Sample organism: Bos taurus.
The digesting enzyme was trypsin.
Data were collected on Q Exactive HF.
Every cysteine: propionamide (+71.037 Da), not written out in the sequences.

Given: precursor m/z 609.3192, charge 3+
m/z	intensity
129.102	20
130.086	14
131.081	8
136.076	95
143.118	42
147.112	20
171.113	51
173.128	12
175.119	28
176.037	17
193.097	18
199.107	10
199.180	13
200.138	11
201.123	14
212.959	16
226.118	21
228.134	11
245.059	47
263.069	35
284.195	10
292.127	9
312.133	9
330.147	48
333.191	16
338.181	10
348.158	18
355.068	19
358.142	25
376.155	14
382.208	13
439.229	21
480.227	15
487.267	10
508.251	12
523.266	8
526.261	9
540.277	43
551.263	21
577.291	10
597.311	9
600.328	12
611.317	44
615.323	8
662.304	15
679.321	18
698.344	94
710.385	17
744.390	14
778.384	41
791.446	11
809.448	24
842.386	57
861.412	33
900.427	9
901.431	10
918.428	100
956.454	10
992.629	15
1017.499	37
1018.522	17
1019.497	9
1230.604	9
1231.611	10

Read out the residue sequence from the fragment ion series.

A neutral mass of 1824.936 Da follows from the precursor at m/z 609.3192 with charge 3+.

For the y series, read from the C-terminus and start from water plus a proton (19.018):
y1 175.119: +156.101 = R
y2 338.181: +163.062 = Y
y3 439.229: +101.048 = T
y4 540.277: +101.048 = T
y5 611.317: +71.040 = A
y6 698.344: +87.027 = S
y7 861.412: +163.068 = Y
y8 918.428: +57.016 = G
y9 1017.499: +99.071 = V
y? 1230.604: +213.105 = a gap that fits G + R, or N + V (order open)
The whole peptide (MH+) lies 595.34 above the last y ion, matching a stretch that the mass alone does not identify

The b series goes from the N-terminus, and its starting value is a proton (1.007):
b2 171.113: +170.106 = a gap that fits A + V, or G + L/I (order open)
b3 284.195: +113.082 = L/I
b? 710.385: +426.190 = a stretch that the mass alone does not identify
b? 809.448: +99.063 = V

Joining the ladders at b 284.195 and y 1230.604: 312.15 = a stretch that the mass alone does not identify
Joining the ladders at b 710.385 and y 1230.604: 114.04 = a mass that would fit N, or G + G

Result: [170.106 Da]L[312.15 Da][114.04 Da]VVGYSATTYR, incomplete where a mass is shown. L stands for leucine or isoleucine, which have the same mass.

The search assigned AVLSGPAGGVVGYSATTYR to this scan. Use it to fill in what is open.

170.106 = AV (calculated 170.106)
312.15 = SGPA (calculated 312.143)
114.04 = GG (calculated 114.043)
Whole peptide: calculated 1824.937 Da, measured 1824.936.

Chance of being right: 99%
Matched peaks:
mz,ion
136.076,imm Y
143.118,a2
171.113,b2
173.128,int. LS-CO
175.119,y1
201.123,int. LS
226.118,int. GPA
284.195,b3
338.181,y2
382.208,int. PAGGV
439.229,y3
540.277,y4
611.317,y5
698.344,y6
710.385,b9
791.446,b10-H2O
809.448,b10
861.412,y7
900.427,y8-H2O
901.431,y8-H2O M+1
918.428,y8
1017.499,y9
1230.604,y12
1231.611,y12 M+1